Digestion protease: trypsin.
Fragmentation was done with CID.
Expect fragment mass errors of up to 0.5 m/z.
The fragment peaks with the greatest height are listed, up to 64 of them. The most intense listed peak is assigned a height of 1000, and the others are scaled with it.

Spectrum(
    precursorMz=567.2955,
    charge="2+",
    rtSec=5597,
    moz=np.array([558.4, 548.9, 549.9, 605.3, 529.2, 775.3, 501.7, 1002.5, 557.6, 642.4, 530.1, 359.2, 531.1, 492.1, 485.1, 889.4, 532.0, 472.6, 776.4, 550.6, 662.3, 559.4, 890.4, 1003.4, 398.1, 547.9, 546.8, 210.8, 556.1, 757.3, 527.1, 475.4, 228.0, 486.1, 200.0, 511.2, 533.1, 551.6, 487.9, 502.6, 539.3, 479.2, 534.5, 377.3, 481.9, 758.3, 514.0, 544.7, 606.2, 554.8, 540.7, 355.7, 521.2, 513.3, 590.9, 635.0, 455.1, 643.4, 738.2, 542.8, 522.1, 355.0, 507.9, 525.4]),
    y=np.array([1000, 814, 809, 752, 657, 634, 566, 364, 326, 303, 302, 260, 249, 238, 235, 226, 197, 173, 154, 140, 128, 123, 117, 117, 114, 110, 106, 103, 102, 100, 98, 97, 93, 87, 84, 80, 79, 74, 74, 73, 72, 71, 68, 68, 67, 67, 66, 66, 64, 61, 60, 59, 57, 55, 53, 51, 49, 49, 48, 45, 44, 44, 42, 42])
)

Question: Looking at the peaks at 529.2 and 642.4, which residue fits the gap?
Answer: A gap of 113.2 fits leucine or isoleucine (L/I), residue mass 113.1.

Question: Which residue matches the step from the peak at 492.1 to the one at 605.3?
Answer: The gap is 113.2, which matches leucine or isoleucine (L/I), residue mass 113.1.

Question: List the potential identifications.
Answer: NDFDLGLNLL
ID confidence: secure, 99%

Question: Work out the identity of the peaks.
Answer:
mz,ion
359.2,y3
529.2,y5
642.4,y6
492.1,b4
605.3,b5
662.3,b6
775.3,b7
889.4,b8
1002.5,b9
757.3,b7-H2O or y7
558.4,prec-H2O^2
530.1,y5 13C
606.2,b5 13C
643.4,y6 13C
776.4,b7 13C
890.4,b8 13C
1003.4,b9 13C

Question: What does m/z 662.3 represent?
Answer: The peak at m/z 662.3 is assigned to b6, which represents the first 6 residues (NDFDLG), charge 1+.